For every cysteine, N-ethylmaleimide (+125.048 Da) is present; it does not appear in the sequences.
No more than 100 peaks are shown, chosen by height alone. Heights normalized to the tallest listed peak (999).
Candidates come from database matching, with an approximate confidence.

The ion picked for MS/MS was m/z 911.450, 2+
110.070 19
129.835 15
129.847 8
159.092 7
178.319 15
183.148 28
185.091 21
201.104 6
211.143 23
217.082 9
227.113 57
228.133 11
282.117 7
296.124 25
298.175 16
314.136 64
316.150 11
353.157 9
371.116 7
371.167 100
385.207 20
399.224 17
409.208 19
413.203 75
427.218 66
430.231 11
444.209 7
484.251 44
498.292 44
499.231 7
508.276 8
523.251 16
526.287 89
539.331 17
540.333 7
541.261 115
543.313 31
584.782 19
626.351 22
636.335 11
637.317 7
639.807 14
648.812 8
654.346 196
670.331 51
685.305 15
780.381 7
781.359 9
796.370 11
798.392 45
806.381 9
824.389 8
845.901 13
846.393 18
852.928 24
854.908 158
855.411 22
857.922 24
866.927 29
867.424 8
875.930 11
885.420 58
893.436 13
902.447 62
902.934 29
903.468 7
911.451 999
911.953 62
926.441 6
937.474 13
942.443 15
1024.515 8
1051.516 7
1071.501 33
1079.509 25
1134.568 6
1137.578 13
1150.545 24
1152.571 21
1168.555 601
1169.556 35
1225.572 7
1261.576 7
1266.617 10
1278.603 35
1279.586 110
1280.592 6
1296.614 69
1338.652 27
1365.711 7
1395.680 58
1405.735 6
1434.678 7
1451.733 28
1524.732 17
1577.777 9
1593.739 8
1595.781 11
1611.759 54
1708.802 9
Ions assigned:
| m/z | ion |
|---|---|
| 227.113 | y2+ |
| 371.167 | y4+ |
| 484.251 | y5+ |
| 670.331 | y6+ |
| 798.392 | y7+ |
| 885.420 | y8+ |
| 1071.501 | y9+ |
| 1168.555 | y10+ |
| 584.782 | y10++ |
| 1296.614 | y11+ |
| 648.812 | y11++ |
| 1395.680 | y12+ |
| 1524.732 | y13+ |
| 1611.759 | y14+ |
| 806.381 | y14++ |
| 1708.802 | y15+ |
| 854.908 | y15++ |
| 211.143 | b2+ |
| 298.175 | b3+ |
| 427.218 | b4+ |
| 526.287 | b5+ |
| 654.346 | b6+ |
| 937.474 | b8+ |
| 1024.515 | b9+ |
| 1152.571 | b10+ |
| 1338.652 | b11+ |
| 1451.733 | b12+ |
| 1595.781 | b14+ |
| 866.927 | b15++ |
| 353.157 | y4-H2O+ |
| 780.381 | y7-H2O+ |
| 781.359 | y7-NH3+ |
| 1150.545 | y10-H2O+ |
| 1278.603 | y11-H2O+ |
| 1279.586 | y11-NH3+ |
| 639.807 | y11-H2O++ |
| 1593.739 | y14-H2O+ |
| 845.901 | y15-H2O++ |
| 846.393 | y15-NH3++ |
| 409.208 | b4-H2O+ |
| 508.276 | b5-H2O+ |
| 636.335 | b6-H2O+ |
| 637.317 | b6-NH3+ |
| 1134.568 | b10-H2O+ |
| 1577.777 | b14-H2O+ |
| 857.922 | b15-H2O++ |
| 183.148 | a2+ |
| 399.224 | a4+ |
| 498.292 | a5+ |
| 626.351 | a6+ |
| 902.447 | precursor-H2O++ |
| 902.934 | precursor-NH3++ |
| 911.451 | precursor++ |
| 185.091 | internal PS |
| 217.082 | internal SE |
| 228.133 | internal VQ |
| 296.124 | internal PSE-H2O |
| 314.136 | internal PSE |
| 316.150 | internal SEV |
| 413.203 | internal PSEV |
| 444.209 | internal SEVQ |
| 499.231 | internal QPWS |
| 541.261 | internal PSEVQ |
| 685.305 | internal PWSQW |
| 110.070 | immonium H |
| 159.092 | immonium W |
| 855.411 | y15++ 13C |
| 867.424 | b15++ 13C |
| 911.953 | precursor++ 13C |
| 1169.556 | y10+ 13C |
| 1280.592 | y11-NH3+ 13C |
Possible sequences:
  IPSEVQPWSQWIGSHA (0.99)
Modifications: none
Molecular formula: C84H120N22O24
Theoretical neutral mass: 1820.8846 Da
Matched intensity: 92%
Bond coverage: 14 of 15
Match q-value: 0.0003

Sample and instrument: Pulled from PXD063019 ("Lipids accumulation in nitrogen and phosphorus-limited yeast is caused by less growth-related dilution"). The study covers Yarrowia lipolytica and Rhodotorula toruloides. Recorded for this sample: strain: IFO0880; material: cells; method: label-free data-dependent acquisition, Orbitrap Fusion Lumos. Peptides were produced with trypsin as the protease. Precursor fragmentation: HCD.